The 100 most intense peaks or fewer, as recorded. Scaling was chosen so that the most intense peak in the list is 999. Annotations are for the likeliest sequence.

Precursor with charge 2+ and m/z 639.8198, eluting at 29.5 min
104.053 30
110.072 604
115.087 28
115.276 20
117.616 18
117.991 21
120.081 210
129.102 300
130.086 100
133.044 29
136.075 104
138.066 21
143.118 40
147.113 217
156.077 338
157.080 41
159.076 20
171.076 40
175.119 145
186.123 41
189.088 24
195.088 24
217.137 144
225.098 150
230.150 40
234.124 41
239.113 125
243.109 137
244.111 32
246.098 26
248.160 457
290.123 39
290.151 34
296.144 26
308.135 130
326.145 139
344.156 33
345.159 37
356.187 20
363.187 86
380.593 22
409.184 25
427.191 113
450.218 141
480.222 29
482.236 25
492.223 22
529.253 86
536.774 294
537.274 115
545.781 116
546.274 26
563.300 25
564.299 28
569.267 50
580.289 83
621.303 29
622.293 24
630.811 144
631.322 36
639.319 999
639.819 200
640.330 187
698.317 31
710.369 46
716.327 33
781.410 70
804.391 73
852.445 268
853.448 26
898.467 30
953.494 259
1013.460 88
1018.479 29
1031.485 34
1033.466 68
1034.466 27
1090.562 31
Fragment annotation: 147.113 -> y1 | 248.160 -> y2 | 363.187 -> y3 | 450.218 -> y4 | 563.300 -> y5 | 710.369 -> y6 | 781.410 -> y7 | 852.445 -> y8 | 953.494 -> y9 | 1090.562 -> y10 | 545.781 -> y10++ | 189.088 -> b2 | 326.145 -> b3 | 427.191 -> b4 | 569.267 -> b6 | 716.327 -> b7 | 1031.485 -> b10 | 129.102 -> y1-H2O | 130.086 -> y1-NH3 | 230.150 -> y2-H2O | 546.274 -> y5-NH3 | 536.774 -> y10-H2O++ | 580.289 -> y11-H2O++ | 171.076 -> b2-H2O | 308.135 -> b3-H2O | 409.184 -> b4-H2O | 480.222 -> b5-H2O | 698.317 -> b7-H2O | 1013.460 -> b10-H2O | 630.811 -> prec-H2O++ | 639.819 -> prec++ | 225.098 -> int(SH) | 239.113 -> int(HT) | 290.151 -> int(AAF) | 110.072 -> imm(H) | 120.081 -> imm(F) | 537.274 -> y10-H2O++ isotope | 853.448 -> y8 isotope
Best hit: TSHTAAFLSDTK, 0.99
Calculated mass: 1277.6252 Da
Error: -0.1 ppm
Intensity explained: 61%
Cleavages seen: 10 of 11
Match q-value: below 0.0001
Order not shown by the fragments: T1-S2

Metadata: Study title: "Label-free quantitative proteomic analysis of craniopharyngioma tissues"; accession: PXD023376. The biological material was derived from Homo sapiens. Recorded for this sample: material: tumor tissue; clinical group: adamantinomatous craniopharyngioma. Peptides were produced with trypsin as the protease. The instrument was Q Exactive Plus, and the fragmentation method was HCD.